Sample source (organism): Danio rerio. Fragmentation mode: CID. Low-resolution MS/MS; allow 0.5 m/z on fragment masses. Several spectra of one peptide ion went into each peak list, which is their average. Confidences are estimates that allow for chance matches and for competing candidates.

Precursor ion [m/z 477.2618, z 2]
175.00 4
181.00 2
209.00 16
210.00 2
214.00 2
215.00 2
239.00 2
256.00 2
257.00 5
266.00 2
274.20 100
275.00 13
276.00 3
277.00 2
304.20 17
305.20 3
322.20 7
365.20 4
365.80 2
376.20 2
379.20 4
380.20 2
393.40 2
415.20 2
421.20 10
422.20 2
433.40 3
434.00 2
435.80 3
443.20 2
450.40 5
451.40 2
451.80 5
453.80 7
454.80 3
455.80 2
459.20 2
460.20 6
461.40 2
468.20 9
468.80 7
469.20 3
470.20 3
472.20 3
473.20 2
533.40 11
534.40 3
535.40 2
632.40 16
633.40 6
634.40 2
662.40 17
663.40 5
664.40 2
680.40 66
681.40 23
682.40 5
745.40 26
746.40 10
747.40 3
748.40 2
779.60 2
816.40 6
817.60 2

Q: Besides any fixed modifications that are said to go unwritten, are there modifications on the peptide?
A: No reportable modification.

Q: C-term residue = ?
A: Residue: arginine (R).

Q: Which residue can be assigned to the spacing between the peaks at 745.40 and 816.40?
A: The gap comes to 71.00. The residue that fits is alanine (A), residue mass 71.04.

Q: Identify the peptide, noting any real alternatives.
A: HALVGSDVR (almost certain)

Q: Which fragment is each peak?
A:
ion	m/z
y1	175.00
y2	274.20
y5	533.40
y6	632.40
y7	745.40
y8	816.40
b2	209.00
b3	322.20
b4	421.20
b7	680.40
y4-NH3	459.20
b3-H2O	304.20
b5-H2O	460.20
b7-H2O	662.40
p-H2O 2+	468.20
b4 iso1	422.20
b5-H2O iso1	461.40
y5 iso1	534.40
y6 iso1	633.40
b7-H2O iso1	663.40
b7 iso1	681.40
y7 iso1	746.40
y8 iso1	817.60

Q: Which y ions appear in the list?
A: y1, y2, y5, y6, y7 and y8.